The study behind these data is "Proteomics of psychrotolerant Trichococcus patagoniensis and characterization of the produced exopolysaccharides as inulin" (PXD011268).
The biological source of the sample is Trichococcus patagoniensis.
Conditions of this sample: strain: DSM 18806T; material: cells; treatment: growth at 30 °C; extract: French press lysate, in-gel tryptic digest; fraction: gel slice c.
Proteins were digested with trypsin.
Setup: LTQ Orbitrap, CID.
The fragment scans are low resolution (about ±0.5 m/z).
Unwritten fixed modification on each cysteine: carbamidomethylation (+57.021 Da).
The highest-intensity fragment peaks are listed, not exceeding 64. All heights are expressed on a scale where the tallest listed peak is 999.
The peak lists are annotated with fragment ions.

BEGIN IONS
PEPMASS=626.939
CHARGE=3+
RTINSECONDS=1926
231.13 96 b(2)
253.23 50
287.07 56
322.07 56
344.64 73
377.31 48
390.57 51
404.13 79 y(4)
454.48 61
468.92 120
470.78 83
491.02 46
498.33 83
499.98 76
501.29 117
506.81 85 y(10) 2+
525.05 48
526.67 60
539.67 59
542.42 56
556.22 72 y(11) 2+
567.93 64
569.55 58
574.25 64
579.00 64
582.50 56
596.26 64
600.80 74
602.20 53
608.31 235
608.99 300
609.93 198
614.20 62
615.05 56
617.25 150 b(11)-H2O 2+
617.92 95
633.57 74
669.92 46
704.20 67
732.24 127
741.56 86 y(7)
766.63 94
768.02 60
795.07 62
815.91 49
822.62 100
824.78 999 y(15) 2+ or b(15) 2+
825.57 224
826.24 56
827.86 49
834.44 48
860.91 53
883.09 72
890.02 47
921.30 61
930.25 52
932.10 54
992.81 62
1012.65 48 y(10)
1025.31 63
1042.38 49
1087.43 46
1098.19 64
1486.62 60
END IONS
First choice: TEDDCFVAEALHSDGGR 0.99
Chemical formula: C76H115N23O31S
Theoretical neutral mass: 1877.7850 Da
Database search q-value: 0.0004
Protein: Beta-ketoacyl-[acyl-carrier-protein] synthase III (fabH, A0A2T5IKG6)
Location: 170-186
Species: Trichococcus patagoniensis
Measured neutral mass: 1877.795 Da
Order not fixed by the main ion series: T1-E2, D3-F6, A8-A10, L11-S13, D14-R17